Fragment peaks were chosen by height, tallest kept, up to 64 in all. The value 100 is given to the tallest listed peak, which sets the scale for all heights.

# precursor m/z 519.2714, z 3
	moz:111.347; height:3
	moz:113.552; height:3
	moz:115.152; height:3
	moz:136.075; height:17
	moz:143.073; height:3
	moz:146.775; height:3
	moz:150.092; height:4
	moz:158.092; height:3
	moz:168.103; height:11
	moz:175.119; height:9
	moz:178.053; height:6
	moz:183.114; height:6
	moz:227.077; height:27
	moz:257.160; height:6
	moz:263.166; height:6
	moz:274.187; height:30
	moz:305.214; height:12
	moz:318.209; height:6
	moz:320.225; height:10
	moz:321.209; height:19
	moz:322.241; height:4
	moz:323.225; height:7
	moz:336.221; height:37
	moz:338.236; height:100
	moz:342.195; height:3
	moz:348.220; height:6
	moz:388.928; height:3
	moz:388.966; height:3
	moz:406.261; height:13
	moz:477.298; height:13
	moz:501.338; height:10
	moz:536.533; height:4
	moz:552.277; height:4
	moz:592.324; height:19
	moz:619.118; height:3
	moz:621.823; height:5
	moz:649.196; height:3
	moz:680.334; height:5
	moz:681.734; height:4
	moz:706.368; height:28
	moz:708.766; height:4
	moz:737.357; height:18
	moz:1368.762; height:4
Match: (tmtpro)-TADNLGQYDVR (prob. 0.99)
Mods: a TMTpro tag on the N-terminus | Molecular formula: C60[13C]7H107N17[15N]2O23 | Mass error: -2.5 ppm | Backbone bonds with an ion: 9 of 10 | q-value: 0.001 | Neutral mass: 1554.792 Da | Residues whose order the peaks leave open: Y8-D9
Ion assignments: 274.187 y2; 706.368 b4; 592.324 b3; 737.357 y6; 136.075 imm. Y; 477.298 b2; 406.261 b1; 305.214 whole tag; 175.119 y1; 257.160 y2-NH3; 680.334 y5; 552.277 y4; 158.092 y1-NH3

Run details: Protein digestion was performed with trypsin. The experiment used Orbitrap Exploris 480 as its mass spectrometer. The peak lists were processed by MaxQuant, which moves fragments of known charge to their 1+ m/z.